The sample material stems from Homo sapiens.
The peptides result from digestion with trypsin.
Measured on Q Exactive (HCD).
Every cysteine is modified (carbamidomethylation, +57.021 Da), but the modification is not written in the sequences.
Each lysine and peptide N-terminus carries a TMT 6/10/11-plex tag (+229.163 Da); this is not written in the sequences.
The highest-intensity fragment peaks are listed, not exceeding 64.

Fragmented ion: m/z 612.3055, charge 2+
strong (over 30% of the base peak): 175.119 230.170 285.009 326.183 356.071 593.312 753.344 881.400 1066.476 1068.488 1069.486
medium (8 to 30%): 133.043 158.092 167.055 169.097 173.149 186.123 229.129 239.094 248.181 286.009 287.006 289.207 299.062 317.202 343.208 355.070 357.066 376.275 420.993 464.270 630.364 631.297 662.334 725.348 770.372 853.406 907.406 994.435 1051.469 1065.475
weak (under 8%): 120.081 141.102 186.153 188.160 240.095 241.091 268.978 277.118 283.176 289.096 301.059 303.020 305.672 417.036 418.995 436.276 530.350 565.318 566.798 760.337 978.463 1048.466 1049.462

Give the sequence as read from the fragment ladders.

The 2+ precursor at m/z 612.3055 corresponds to a neutral mass of 1222.596 Da.

y series, read from the C-terminus, starting from water plus a proton (19.018):
y1 175.119: +156.101 = R
y3 343.208: +168.089 = a gap that may be A + P (this step gives no order)
y5 631.297: +288.089 = a gap that may be C(+57.02) + Q (this step gives no order)
y6 760.337: +129.040 = E
y7 907.406: +147.069 = F
MH+ minus the last y ion: 316.20 = S with the terminal +229.16

b ladder from the N-terminus, baseline proton = 1.007:
b1 317.202: +316.195 = S with the terminal +229.16
b2 464.270: +147.068 = F
b3 593.312: +129.042 = E
b4 753.344: +160.032 = C(+57.02)
b5 881.400: +128.056 = Q
Taking water and the last b ion from MH+ leaves 324.19 = a stretch of undetermined residues

Result: SFECQ<168.089>R, incomplete where a mass is shown.

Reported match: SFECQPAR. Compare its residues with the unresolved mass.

168.089: PA, 168.090 by calculation
The peptide's calculated mass is 1222.597 Da.

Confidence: 99%
Assigned peaks:
m/z 120.081: immonium F
m/z 133.043: immonium C(cam)
m/z 158.092: y(1)-NH3
m/z 175.119: y(1)
m/z 229.129: y(2)-NH3
m/z 230.170: tag ion
m/z 289.207: a(1)
m/z 317.202: b(1)
m/z 326.183: y(3)-NH3
m/z 343.208: y(3)
m/z 436.276: a(2)
m/z 464.270: b(2)
m/z 565.318: a(3)
m/z 593.312: b(3)
m/z 631.297: y(5)
m/z 725.348: a(4)
m/z 753.344: b(4)
m/z 760.337: y(6)
m/z 853.406: a(5)
m/z 881.400: b(5)
m/z 907.406: y(7)